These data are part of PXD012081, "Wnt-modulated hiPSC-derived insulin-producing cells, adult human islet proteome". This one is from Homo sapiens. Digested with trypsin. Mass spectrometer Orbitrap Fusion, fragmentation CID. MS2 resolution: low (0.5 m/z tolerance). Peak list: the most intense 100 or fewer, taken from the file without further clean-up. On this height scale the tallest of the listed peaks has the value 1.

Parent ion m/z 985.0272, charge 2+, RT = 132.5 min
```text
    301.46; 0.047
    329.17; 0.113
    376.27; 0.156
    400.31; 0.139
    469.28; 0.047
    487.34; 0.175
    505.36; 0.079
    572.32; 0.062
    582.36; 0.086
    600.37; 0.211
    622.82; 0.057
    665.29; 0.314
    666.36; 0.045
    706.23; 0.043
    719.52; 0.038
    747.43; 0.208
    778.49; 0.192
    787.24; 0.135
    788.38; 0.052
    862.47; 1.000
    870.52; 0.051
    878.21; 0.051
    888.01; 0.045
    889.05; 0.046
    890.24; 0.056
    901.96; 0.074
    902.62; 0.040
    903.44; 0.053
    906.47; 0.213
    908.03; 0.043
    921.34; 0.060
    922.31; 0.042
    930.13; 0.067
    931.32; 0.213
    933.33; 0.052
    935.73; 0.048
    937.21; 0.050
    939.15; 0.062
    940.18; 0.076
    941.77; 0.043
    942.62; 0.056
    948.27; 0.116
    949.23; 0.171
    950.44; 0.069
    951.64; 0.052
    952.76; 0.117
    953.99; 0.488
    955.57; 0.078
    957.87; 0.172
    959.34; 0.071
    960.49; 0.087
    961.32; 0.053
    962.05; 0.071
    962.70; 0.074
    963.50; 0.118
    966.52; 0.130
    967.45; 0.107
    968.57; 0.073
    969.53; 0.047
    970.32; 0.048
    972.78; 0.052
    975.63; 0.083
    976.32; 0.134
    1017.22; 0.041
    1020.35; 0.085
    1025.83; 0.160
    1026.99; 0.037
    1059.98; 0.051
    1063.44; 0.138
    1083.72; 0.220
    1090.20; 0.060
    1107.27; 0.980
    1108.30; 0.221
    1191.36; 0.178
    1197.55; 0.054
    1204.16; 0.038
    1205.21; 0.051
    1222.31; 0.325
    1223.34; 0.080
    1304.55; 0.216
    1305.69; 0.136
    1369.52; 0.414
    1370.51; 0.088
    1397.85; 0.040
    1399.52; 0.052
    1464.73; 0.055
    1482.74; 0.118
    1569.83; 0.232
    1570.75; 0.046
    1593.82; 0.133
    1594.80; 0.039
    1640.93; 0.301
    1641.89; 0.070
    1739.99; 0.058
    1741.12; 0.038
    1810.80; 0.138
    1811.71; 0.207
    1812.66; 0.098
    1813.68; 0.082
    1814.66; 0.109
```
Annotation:
- y1 +K[TMT6plex], 376.27
- y2 +E, 505.36
- y3 +C[Carbamidomethyl], 665.29
- y4 +I, 778.49
- y5 +Q, 906.47
- y6 +N, 1020.35
- y7 +S, 1107.27
- y8 +D, 1222.31
- y9 +F, 1369.52
- y10 +L, 1482.74
- y11 +S, 1569.83
- y12 +A, 1640.93
- b1 +[TMT6plex]-V, 329.17
- b2 +A, 400.31
- b3 +S, 487.34
- b4 +L, 600.37
- b5 +F, 747.43
- b6 +D, 862.47
- b8 +SN, 1063.44
- b9 +Q, 1191.36
- b10 +I, 1304.55
- b12 +C[Carbamidomethyl]E, 1593.82
- b3-H2O, 469.28
- b4-H2O, 582.36
- a4, 572.32
- a5, 719.52
- parent-H2O^2, 976.32
- y3 13C, 666.36
- y7 13C, 1108.30
- y8 13C, 1223.34
- b10 13C, 1305.69
- y9 13C, 1370.51
- y11 13C, 1570.75
- b12 13C, 1594.80
- y12 13C, 1641.89
Sequences that fit:
  [TMT6plex]-VASLFDSNQIC[Carbamidomethyl]EK[TMT6plex] (prob. 99%)
PTMs: a TMT 6/10/11-plex tag on the N-terminus, carbamidomethylation on C11 and a TMT 6/10/11-plex tag on K13
Error: +0.3 ppm
Explained intensity: 56%
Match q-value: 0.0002
Precursor neutral mass: 1968.040 Da
Order taken from the database: none